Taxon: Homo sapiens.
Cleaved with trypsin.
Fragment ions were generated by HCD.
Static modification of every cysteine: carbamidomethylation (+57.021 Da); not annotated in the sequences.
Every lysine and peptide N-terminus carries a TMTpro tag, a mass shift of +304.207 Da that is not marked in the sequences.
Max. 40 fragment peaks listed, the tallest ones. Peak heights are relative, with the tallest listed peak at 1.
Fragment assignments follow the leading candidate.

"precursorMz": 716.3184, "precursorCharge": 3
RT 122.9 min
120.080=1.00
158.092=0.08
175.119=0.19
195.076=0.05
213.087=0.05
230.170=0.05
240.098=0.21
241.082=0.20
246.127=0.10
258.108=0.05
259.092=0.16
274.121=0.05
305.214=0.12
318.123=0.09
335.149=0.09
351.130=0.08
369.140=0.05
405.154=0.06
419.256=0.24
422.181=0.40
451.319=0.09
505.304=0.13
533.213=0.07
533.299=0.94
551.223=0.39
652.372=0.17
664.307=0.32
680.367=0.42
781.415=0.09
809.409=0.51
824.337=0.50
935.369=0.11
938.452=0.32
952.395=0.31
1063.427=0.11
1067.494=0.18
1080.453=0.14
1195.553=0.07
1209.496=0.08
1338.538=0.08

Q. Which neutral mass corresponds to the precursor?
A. The m/z less the proton mass (1.00728), all multiplied by 3, is 2145.933 Da.

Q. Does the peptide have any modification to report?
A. None.

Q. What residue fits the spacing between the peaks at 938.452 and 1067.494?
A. The gap amounts to 129.042; the matching residue is glutamate (E) at residue mass 129.043.

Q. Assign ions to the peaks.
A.
- 120.08: F immonium
- 158.09: y1-NH3
- 175.12: y1
- 240.10: int. EQ-H2O
- 241.08: int. EE-H2O
- 246.13: int. CL-CO
- 258.11: int. EQ
- 259.09: int. EE
- 274.12: int. CL
- 305.21: cleaved tag
- 318.12: y2-NH3
- 335.15: y2
- 405.15: y3-NH3
- 419.26: b1
- 422.18: y3
- 505.30: a2
- 533.21: y4-H2O
- 533.30: b2
- 551.22: y4
- 652.37: a3
- 664.31: y5
- 680.37: b3
- 781.42: a4
- 809.41: b4
- 824.34: y6
- 935.37: y7-NH3
- 938.45: b5
- 952.40: y7
- 1063.43: y8-NH3
- 1067.49: b6
- 1080.45: y8
- 1195.55: b7
- 1209.50: y9
- 1338.54: y10

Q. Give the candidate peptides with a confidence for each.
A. NNFEEEQQCLESCR, probability 99%

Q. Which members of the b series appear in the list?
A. b1, b2, b3, b4, b5, b6 and b7.

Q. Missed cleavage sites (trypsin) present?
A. No, none.

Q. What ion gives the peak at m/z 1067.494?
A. The m/z 1067.494 peak is b6, meaning the first 6 residues (NNFEEE), charge 1+.

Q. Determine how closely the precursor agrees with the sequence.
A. The error is -2.2 ppm, given a calculated m/z of 716.3199.